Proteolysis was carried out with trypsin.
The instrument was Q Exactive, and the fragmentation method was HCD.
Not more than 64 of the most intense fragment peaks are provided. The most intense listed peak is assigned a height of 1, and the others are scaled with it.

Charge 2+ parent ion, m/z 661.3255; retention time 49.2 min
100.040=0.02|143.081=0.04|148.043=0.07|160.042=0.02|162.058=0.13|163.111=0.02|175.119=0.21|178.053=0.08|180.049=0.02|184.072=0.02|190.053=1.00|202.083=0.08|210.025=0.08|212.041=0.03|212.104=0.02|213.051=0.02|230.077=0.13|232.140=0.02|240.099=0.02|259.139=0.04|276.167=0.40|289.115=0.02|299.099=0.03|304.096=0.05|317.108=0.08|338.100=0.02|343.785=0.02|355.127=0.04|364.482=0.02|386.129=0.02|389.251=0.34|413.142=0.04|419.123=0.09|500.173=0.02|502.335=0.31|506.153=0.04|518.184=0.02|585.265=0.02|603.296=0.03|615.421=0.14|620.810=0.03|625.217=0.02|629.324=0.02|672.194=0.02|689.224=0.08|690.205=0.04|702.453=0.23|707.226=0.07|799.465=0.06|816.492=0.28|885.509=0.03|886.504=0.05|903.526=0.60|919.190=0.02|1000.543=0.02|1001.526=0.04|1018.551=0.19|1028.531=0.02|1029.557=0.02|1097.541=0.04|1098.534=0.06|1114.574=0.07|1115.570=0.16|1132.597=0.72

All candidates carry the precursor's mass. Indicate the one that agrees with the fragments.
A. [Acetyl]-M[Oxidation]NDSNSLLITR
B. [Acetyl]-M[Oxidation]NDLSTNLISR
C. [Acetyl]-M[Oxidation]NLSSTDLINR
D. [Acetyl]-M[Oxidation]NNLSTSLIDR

Select A ([Acetyl]-M[Oxidation]NDSNSLLITR). b and y ions matched to peaks: 15 for A, 7 for B, 5 for C and 5 for D.

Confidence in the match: 0.99
Peak labels: 162.058 (a1+), 175.119 (y1+), 184.072 (internal-SN-H2O), 190.053 (b1+), 202.083 (internal-SN), 230.077 (internal-ND), 240.099 (b2-CH4SO+), 259.139 (y2-NH3+), 276.167 (y2+), 289.115 (internal-SNS), 299.099 (internal-NDS-H2O), 304.096 (b2+), 317.108 (internal-NDS), 355.127 (b3-CH4SO+), 389.251 (y3+), 419.123 (b3+), 502.335 (y4+), 506.153 (b4+), 615.421 (y5+), 629.324 (parent-CH4SO++), 689.224 (b6-H2O+), 690.205 (b6-NH3+), 702.453 (y6+), 707.226 (b6+), 799.465 (y7-NH3+), 816.492 (y7+), 885.509 (y8-H2O+), 886.504 (y8-NH3+), 903.526 (y8+), 1000.543 (y9-H2O+), 1001.526 (y9-NH3+), 1018.551 (y9+), 1115.570 (y10-NH3+), 1132.597 (y10+)